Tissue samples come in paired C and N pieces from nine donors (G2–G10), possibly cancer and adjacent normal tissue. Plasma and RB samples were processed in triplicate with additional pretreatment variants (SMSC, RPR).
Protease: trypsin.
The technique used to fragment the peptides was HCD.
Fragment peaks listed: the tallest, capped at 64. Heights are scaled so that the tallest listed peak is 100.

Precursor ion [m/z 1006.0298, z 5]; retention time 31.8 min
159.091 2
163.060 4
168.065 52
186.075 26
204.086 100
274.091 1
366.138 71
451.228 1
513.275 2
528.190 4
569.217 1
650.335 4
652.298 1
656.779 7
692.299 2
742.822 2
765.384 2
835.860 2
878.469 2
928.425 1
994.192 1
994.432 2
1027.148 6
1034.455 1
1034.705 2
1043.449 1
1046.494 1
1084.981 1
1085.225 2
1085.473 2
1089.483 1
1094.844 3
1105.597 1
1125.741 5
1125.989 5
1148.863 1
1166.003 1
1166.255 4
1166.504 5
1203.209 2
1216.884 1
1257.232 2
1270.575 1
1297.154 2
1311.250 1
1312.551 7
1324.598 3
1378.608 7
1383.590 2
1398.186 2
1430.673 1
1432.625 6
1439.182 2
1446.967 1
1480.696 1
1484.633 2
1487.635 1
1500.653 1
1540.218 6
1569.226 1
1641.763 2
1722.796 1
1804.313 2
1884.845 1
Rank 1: AEIHGGSLIN(HexNAc5Hex7)LTWTAPGDDYDHGTAHK (confidence 0.90)
Calculated mass: 5025.1192 Da
Mass error: -1.3 ppm
Share of listed intensity explained: 80%
Bonds covered: 14 of 26
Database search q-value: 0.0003
Observed mass: 5025.113 Da
Peak assignments:
- 513.275: y5
- 650.335: y6
- 928.425: y8
- 1043.449: y9
- 1312.551: y12
- 656.779: y12++
- 1383.590: y13
- 692.299: y13++
- 1484.633: y14
- 742.822: y14++
- 835.860: y15++
- 1884.845: y17
- 451.228: b4
- 652.298: b7
- 765.384: b8
- 878.469: b9
- 1105.597: b11
- 168.065: HexNAc-2H2O
- 186.075: HexNAc-H2O
- 204.086: HexNAc
- 366.138: HexHexNAc
- 528.190: Hex2HexNAc
- 1027.148: Y1+++
- 1094.844: Y2+++
- 1148.863: Y3+++
- 1540.218: Y1++
- 1641.763: Y2++
- 1722.796: Y3++
- 159.091: immonium W